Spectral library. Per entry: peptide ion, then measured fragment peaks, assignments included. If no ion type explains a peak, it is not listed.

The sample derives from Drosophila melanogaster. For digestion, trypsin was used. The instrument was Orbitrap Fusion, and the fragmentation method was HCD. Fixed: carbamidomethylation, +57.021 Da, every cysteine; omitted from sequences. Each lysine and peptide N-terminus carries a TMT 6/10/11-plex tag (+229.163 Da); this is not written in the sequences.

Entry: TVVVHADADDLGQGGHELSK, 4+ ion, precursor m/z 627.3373
110.071 / 100 "Imm-H"
187.071 / 2 "internal AD"
209.103 / 4 "internal HA"
230.170 / 15 "cleaved tag"
243.108 / 2 "internal GQG"
252.109 / 2 "internal GGH"
267.109 / 4 "internal HE"
302.098 / 3 "internal DAD"
324.130 / 3 "internal HAD"
331.218 / 3 "b1"
376.275 / 12 "y1"
381.151 / 2 "internal GGHE"
383.245 / 11 "b5^2"
402.292 / 2 "a2"
417.125 / 3 "internal DADD"
418.763 / 6 "b6^2"
421.750 / 7 "y5^2"
430.286 / 14 "b2"
463.308 / 19 "y2"
476.277 / 14 "b7^2"
478.771 / 2 "y7^2"
501.360 / 4 "a3"
529.355 / 40 "b3"
534.289 / 3 "y8-NH3^2"
562.305 / 2 "y9-H2O^2"
569.309 / 8 "b9^2"
571.313 / 5 "y9^2"
576.392 / 25 "y3"
617.816 / 2 "b10-H2O^2"
618.847 / 2 "y10-H2O^2"
683.364 / 4 "b11^2"
687.425 / 4 "y4-H2O"
705.434 / 17 "y4"
711.876 / 3 "b12^2"
765.484 / 3 "b5"
775.905 / 2 "b13^2"
778.397 / 2 "y13^2"
842.494 / 4 "y5"
862.423 / 2 "y15-H2O^2"
899.516 / 3 "y6"
939.961 / 2 "y16^2"
956.535 / 8 "y7"
1141.616 / 4 "y9"
Probability correct: 0.99

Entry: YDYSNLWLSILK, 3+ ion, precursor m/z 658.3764
136.076 / 29 "Imm-Y"
159.091 / 100 "Imm-W"
230.170 / 41 "cleaved tag"
376.275 / 48 "y1"
489.360 / 52 "y2"
508.260 / 13 "b2"
671.327 / 11 "b3"
689.476 / 15 "y4"
802.559 / 13 "y5"
872.400 / 55 "b5"
957.484 / 14 "a6"
985.484 / 33 "b6"
1353.662 / 14 "b9-H2O"
Probability correct: 0.99